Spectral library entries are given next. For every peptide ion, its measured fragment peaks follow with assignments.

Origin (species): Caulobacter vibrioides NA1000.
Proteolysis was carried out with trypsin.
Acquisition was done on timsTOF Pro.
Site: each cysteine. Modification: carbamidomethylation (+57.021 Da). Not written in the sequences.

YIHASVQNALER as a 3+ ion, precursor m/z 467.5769
223.156 10
234.119 11
279.139 13
304.160 24 y2
322.179 20
322.188 10 internal-IHA
350.181 22
365.185 12
374.087 10
377.195 19
381.124 12
384.560 12
414.129 11
414.213 47 b3
417.244 74 y3
426.642 10
447.141 10
453.199 10
471.257 15 y4-NH3
480.285 13
485.249 45 b4
488.279 38 y4
490.099 10
498.264 14
501.746 10
512.268 10
523.262 19
544.287 11 a5
572.283 78 b5
585.300 34 y5-NH3
602.325 100 y5
653.339 72 b6-H2O
671.351 14 b6
688.371 18
696.337 31
713.352 46 y6-NH3
795.415 17
799.406 32 b7
913.460 14 b8
1107.531 51
ID confidence: 99%

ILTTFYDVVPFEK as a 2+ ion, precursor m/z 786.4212
276.153 14 y2
298.169 14
326.162 9
328.218 9 b3
393.244 11
401.276 12
507.291 14
510.746 10
520.274 100 y4
521.291 15
522.270 27
540.316 30
540.777 12
554.294 11
558.314 11
558.327 41 b5-H2O
558.361 10
576.360 9
611.340 11
619.334 12 y5
620.358 16
624.289 12
639.811 14
695.385 9
718.418 11 y6
729.333 11
730.381 16
768.899 15
822.411 12
833.446 46 y7
856.433 9
936.495 17
996.503 35 y8
997.558 9
998.506 22
1143.560 33 y9
1144.582 35
1150.623 13
1345.657 20 y11
1553.817 26
ID confidence: 99%

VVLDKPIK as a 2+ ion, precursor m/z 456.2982
226.123 1
260.194 5 y2
314.787 1
321.108 2
321.226 3
324.155 2
326.173 2
329.189 2
329.824 1
339.199 2
339.239 8 y3-H2O
357.228 2 y6 2+
357.247 19 y3
357.731 3
358.210 2
374.810 1
386.089 2
410.249 1
426.274 2
438.269 1
454.263 8 internal-LDKP
457.985 1
482.285 2
485.342 26 y4
540.355 3
567.345 9
569.326 1
583.362 4
600.367 20 y5
643.228 1
666.413 2
695.452 1 y6-H2O
696.448 2
713.453 100 y6
714.502 1
715.483 2
765.493 3 b7
812.501 2
812.518 12
812.527 14 y7
ID confidence: 99%

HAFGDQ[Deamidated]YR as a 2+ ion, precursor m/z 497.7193
240.122 2
301.844 2
302.111 2
308.898 2
321.145 3
321.154 2 y2-NH3
328.161 2
328.755 2
338.158 7 b3-H2O
338.179 12 y2
374.810 2
425.197 2
431.157 2
432.185 2
467.222 16 y3
478.214 2
487.184 2
490.271 2
503.223 2
510.223 2
528.217 9 b5
529.160 2
536.217 2
582.238 2
622.245 2 y5-NH3
629.270 2
630.278 2
639.273 23 y5
657.258 11 b6
763.427 2
768.320 1 y6-H2O
786.310 2
786.339 100 y6
788.376 2
840.347 2 y7-NH3
857.378 69 y7
858.343 2
976.421 12
994.434 81 p
995.497 4
ID confidence: 99%